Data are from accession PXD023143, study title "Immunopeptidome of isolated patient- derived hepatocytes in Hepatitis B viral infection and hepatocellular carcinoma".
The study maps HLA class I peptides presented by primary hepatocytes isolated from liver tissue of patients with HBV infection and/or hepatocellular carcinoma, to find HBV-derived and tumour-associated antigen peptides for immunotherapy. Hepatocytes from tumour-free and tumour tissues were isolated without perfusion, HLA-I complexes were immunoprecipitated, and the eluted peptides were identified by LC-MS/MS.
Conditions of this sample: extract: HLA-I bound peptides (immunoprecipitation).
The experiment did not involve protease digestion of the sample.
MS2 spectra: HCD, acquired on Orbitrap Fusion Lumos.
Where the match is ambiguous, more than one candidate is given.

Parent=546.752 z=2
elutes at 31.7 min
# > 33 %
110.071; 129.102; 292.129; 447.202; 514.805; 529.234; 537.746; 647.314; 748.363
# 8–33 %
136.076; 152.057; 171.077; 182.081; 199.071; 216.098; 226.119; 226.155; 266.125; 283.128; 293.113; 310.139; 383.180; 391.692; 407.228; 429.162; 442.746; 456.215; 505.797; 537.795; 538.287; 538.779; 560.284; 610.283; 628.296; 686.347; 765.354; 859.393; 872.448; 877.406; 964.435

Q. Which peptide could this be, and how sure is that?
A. QSETSIHQY, high, 99%

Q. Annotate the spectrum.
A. [(537.746, "prec-H2O++"), (447.202, "y3"), (647.314, "y5"), (748.363, "y6"), (110.071, "H immonium"), (292.129, "y2-H2O"), (293.113, "y2-NH3"), (383.180, "b7-H2O++"), (765.354, "b7-H2O"), (199.071, "b2-NH3"), (182.081, "y1"), (877.406, "y7"), (560.284, "y4"), (266.125, "internal-HQ"), (964.435, "y8"), (310.139, "y2"), (628.296, "b6-H2O"), (136.076, "Y immonium"), (456.215, "b8++"), (429.162, "b4-NH3"), (216.098, "b2"), (859.393, "y7-H2O")]

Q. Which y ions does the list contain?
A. y1, y2, y3, y4, y5, y6, y7 and y8.

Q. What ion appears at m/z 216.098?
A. m/z 216.098 is identified as b2, representing the first 2 residues (QS), charge 1+.

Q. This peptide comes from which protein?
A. STE20-related kinase adapter protein beta (STRADB, Q9C0K7), residues 22 to 30.